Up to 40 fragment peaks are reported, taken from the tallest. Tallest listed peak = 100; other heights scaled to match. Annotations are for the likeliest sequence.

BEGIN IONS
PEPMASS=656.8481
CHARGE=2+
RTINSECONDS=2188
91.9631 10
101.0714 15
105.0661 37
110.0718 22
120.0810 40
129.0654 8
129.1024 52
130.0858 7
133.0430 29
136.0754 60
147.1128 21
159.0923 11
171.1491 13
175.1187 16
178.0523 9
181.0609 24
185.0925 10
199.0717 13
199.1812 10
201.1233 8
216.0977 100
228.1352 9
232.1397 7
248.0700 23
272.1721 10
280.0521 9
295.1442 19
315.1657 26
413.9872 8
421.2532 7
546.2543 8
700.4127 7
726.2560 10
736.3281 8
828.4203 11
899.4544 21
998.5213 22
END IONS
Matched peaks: b2 = 216.0977, immonium Y = 136.0754, y1-H2O = 129.1024, immonium F = 120.0810, b3 = 315.1657, y9 = 998.5213, y8 = 899.4544, y1 = 147.1128, immonium Q = 101.0714, b2-NH3 = 199.0717, y7 = 828.4203, internal QV = 228.1352, internal AG = 129.0654, y1-NH3 = 130.0858
Potential peptides:
1) SQVVAGTNYFVK (0.90)
Calculated monoisotopic mass: 1311.6823 Da; Intensity explained: 56%; Bonds covered: 5 of 11; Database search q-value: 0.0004; Protein match: Cystatin domain-containing protein (RRG08_038965, A0AAE0Y6V0); Position in protein: 45-56; Neutral mass: 1311.682 Da

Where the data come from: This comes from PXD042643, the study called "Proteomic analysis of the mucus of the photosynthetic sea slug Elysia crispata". The sample is from Elysia crispata. Conditions of this sample: material: mucus; time: adult. Digestion was done with trypsin. Mass spectrometer Q Exactive, fragmentation HCD.